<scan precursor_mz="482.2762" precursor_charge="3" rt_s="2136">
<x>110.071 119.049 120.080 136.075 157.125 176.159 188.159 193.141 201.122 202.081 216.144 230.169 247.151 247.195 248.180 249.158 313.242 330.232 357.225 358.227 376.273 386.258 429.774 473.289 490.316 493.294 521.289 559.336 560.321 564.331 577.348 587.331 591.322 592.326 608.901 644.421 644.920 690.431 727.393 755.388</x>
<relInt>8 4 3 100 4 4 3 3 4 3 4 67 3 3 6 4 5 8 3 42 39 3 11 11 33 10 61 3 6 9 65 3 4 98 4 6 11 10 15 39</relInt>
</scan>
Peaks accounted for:
| m/z | ion |
|---|---|
| 136.075 | imm(Y) |
| 201.122 | LS internal |
| 202.081 | SN internal |
| 230.169 | intact tag |
| 330.232 | a1 |
| 358.227 | b1 |
| 376.273 | y1 |
| 473.289 | y2-NH3 |
| 490.316 | y2 |
| 493.294 | a2 |
| 521.289 | b2 |
| 559.336 | y3-H2O |
| 560.321 | y3-NH3 |
| 564.331 | a3 |
| 577.348 | y3 |
| 592.326 | b3 |
| 690.431 | y4 |
| 727.393 | a4 |
| 755.388 | b4 |
Best hit: [TMT6plex]-QYAYLSNK[TMT6plex]
Estimated probability: 99%
Mods: a TMT 6/10/11-plex tag on the N-terminus and a TMT 6/10/11-plex tag on K8
Theoretical neutral mass: 1443.8128 Da
Precursor error: -4.1 ppm
Bonds covered: 7 of 7
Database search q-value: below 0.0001
Source protein: Transcriptional regulator Kaiso (Zbtb33, Q8BN78)
Position in protein: 594-601
Measured neutral mass: 1443.807 Da
Order taken from the database: none

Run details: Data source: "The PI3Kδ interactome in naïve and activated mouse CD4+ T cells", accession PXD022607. The sample was taken from Mus musculus. Sample details: material: CD4+ T cell blasts; extract: streptavidin affinity purification; mixed: p110δ-AviTag vs control pull-down, unstimulated vs TCR-stimulated. The enzyme used for digestion was trypsin. Spectra were recorded on Q Exactive Plus using HCD fragmentation.